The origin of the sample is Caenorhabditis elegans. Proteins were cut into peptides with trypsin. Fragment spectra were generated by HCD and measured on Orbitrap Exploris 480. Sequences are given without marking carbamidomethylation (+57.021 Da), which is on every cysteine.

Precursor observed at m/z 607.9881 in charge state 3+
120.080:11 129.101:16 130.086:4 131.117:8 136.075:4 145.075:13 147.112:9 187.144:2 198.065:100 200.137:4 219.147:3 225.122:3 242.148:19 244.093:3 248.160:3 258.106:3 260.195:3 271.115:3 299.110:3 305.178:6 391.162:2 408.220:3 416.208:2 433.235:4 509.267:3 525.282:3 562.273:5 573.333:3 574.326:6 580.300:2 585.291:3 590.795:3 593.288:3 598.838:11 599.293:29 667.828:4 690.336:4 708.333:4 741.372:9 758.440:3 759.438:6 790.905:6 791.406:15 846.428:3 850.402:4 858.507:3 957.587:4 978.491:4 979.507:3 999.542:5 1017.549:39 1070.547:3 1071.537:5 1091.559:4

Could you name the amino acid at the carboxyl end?
Lysine (K).

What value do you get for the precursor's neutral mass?
1820.942 Da, from (m/z − 1.00728) × 3.

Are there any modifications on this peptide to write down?
The answer is no.

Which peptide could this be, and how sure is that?
- LQVFNELKEQGQFNK: 0.99

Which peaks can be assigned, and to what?
120.080 [Imm-F] | 129.101 [y1-H2O] | 130.086 [y1-NH3] | 147.112 [y1] | 225.122 [b2-NH3] | 242.148 [b2] | 408.220 [y3] | 585.291 [b5-NH3] | 667.828 [y11(2+)] | 741.372 [y12(2+)] | 790.905 [y13(2+)] | 846.428 [y14-NH3(2+)] | 850.402 [y7] | 978.491 [y8] | 1091.559 [y9]